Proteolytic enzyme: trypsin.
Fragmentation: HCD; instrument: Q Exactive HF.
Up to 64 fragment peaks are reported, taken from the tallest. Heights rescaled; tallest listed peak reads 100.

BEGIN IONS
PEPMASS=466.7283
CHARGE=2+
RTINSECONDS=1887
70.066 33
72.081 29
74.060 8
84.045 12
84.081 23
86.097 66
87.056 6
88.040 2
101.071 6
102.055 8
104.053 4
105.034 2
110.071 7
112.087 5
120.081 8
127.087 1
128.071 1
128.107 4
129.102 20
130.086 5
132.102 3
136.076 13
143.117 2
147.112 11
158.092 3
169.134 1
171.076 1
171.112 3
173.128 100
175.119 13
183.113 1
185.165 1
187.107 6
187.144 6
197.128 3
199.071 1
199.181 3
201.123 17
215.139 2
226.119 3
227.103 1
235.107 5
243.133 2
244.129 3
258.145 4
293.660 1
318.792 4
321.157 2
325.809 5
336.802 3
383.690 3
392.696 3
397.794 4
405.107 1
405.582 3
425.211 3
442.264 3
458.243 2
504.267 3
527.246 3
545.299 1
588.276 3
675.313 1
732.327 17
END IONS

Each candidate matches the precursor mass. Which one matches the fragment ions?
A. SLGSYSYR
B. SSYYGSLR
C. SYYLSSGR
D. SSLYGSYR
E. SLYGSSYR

Candidate A: SLGSYSYR. b and y ion matches: 7 for A, 1 for B, 2 for C, 2 for D and 4 for E.

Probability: 0.98
Identified fragments: 175.119 y1 | 425.211 y3 | 588.276 y4 | 675.313 y5 | 732.327 y6 | 201.123 b2 | 258.145 b3 | 158.092 y1-NH3 | 321.157 y2-NH3 | 183.113 b2-H2O | 173.128 a2 | 143.117 LG-CO internal | 171.112 LG internal | 86.097 immonium L/I | 112.087 immonium R-NH3 | 136.076 immonium Y